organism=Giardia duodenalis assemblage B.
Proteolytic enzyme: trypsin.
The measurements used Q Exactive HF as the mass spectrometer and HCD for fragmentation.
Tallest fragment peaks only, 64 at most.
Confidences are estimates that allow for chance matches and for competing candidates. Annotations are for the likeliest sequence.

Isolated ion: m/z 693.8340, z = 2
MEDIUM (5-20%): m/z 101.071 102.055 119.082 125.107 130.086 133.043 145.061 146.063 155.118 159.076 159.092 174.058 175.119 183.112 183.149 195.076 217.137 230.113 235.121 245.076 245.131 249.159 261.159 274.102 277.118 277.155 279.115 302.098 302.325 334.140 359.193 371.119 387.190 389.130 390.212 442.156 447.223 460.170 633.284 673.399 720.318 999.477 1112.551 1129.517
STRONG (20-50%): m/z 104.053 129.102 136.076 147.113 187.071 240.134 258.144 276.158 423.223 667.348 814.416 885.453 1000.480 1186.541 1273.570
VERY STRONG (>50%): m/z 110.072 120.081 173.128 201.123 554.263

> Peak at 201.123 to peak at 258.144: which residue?
A difference of 57.021 is observed; it matches glycine (G), residue mass 57.021.

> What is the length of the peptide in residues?
The peptide is 12 residues long.

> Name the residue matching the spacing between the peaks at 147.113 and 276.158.
The step is 129.045; glutamate (E) has residue mass 129.043 and matches it.

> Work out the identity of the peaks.
147.113: y(1)
276.158: y(2)
423.223: y(3)
554.263: y(4)
667.348: y(5)
814.416: y(6)
885.453: y(7)
1000.480: y(8)
1129.517: y(9)
1186.541: y(10)
1273.570: y(11)
201.123: b(2)
258.144: b(3)
387.190: b(4)
720.318: b(7)
129.102: y(1)-H2O
130.086: y(1)-NH3
183.112: b(2)-H2O
240.134: b(3)-H2O
173.128: a(2)
359.193: a(4)
145.061: SG internal
159.076: GE-CO internal
187.071: GE internal
217.137: LM-CO internal
245.076: ED internal
245.131: LM internal
261.159: FL internal
274.102: SGE internal
277.118: FE internal
279.115: MF internal
302.098: GED internal
334.140: DAF internal
389.130: SGED internal
447.223: DAFL internal
102.055: immonium E
104.053: immonium M
120.081: immonium F

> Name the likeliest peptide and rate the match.
LSGEDAFLMFEK [0.99]

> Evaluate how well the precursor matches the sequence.
From the calculated m/z, 693.8341, an error of -0.2 ppm follows.

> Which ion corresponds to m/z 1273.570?
m/z 1273.570: y(11), the last 11 residues (SGEDAFLMFEK), charge 1+.